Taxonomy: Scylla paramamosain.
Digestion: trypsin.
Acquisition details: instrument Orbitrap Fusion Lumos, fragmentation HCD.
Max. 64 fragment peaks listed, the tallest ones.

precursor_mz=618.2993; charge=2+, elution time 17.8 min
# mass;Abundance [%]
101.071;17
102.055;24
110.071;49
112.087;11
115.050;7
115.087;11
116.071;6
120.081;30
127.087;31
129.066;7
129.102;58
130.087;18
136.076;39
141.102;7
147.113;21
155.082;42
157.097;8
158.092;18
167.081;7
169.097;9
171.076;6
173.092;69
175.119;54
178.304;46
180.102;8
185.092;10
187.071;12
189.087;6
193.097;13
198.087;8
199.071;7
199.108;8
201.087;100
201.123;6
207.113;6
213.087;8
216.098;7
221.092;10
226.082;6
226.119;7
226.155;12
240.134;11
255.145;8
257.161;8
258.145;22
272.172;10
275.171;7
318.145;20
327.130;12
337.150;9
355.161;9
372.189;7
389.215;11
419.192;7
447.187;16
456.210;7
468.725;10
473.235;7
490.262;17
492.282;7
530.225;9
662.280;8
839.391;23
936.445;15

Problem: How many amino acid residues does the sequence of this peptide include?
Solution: Residue count: 11.

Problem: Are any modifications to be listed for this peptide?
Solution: The answer is no.

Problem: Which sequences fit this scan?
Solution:
- AEVPGYETNQK - 99%

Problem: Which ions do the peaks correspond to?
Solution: 101.071 -> imm Q | 102.055 -> imm E | 129.102 -> y1-H2O | 130.087 -> y1-NH3 | 136.076 -> imm Y | 147.113 -> y1 | 173.092 -> a2 | 201.087 -> b2 | 257.161 -> y2-H2O | 258.145 -> y2-NH3 | 275.171 -> y2 | 318.145 -> int(PGY) | 372.189 -> y3-NH3 | 389.215 -> y3 | 447.187 -> int(PGYE) | 468.725 -> y8^2 | 473.235 -> y4-NH3 | 490.262 -> y4 | 662.280 -> int(PGYETN) | 839.391 -> y7 | 936.445 -> y8

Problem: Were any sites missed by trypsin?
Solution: None were missed.